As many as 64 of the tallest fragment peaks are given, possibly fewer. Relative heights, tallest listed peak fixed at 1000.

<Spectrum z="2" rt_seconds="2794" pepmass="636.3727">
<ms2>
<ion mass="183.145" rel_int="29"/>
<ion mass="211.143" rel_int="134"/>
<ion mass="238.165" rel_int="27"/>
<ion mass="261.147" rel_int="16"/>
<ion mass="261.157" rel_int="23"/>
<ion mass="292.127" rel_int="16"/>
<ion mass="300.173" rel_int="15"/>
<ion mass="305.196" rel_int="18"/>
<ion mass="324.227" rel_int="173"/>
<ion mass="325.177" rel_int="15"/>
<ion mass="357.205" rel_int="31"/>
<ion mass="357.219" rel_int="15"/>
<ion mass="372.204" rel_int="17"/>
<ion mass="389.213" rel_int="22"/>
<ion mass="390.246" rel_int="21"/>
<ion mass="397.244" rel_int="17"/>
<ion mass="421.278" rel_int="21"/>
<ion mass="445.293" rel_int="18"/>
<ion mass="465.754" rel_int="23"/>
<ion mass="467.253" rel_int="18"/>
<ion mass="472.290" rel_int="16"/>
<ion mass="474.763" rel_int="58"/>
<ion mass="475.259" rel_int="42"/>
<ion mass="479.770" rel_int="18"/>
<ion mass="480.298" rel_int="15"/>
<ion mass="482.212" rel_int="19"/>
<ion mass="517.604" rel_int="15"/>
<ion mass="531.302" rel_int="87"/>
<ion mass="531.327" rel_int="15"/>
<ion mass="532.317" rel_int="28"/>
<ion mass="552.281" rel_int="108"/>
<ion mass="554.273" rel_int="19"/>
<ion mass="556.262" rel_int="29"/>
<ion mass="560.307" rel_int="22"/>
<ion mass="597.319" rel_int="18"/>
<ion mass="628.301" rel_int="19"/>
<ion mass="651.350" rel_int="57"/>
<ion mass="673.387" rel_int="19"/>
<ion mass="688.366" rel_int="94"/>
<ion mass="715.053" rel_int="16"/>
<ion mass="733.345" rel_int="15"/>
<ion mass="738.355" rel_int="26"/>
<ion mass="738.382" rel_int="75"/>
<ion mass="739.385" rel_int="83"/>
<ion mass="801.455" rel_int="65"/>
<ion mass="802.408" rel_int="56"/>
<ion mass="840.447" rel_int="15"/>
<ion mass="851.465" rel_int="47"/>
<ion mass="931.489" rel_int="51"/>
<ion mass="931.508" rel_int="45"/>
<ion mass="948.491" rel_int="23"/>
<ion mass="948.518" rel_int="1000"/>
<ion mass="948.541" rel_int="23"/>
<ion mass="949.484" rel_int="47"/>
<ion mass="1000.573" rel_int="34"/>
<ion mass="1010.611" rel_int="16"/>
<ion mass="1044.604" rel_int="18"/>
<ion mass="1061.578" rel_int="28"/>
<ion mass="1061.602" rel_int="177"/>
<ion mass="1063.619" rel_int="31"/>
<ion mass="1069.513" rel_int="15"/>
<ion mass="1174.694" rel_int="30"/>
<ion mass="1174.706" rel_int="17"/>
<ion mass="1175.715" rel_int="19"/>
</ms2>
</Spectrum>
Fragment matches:
y2+ +NK: 261.16
y3+ +Q: 389.21
y4+ +Y: 552.28
y5+ +V: 651.35
y6+ +S: 738.38
y7+ +L: 851.47
y8+ +P: 948.52
y8++: 474.76
y9+ +I: 1061.60
y9++: 531.30
y10+ +I: 1174.69
b2+ +PI: 211.14
b3+ +I: 324.23
b4+ +P: 421.28
y8-NH3+: 931.49
y8-H2O++: 465.75
int. PLSV: 397.24
int. PLSVY: 560.31
int. PLSVYQ: 688.37
Peptide matches: {"PIIPLSVYQNK": "99%"}
Modifications: none
Calculated monoisotopic mass: 1270.7285 Da
Explained intensity: 66%
Bonds covered: 9 of 10
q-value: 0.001
Organism: Candidatus Lokiarchaeum

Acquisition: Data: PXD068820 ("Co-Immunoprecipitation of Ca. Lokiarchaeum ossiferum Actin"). The sample was prepared from Candidatus Lokiarchaeum ossiferum. The sample: material: formaldehyde-crosslinked cell lysate; treatment: IgG beads (control); extract: immunoprecipitation, on-bead digest. The proteins were cleaved with trypsin. Instrument = timsTOF HT.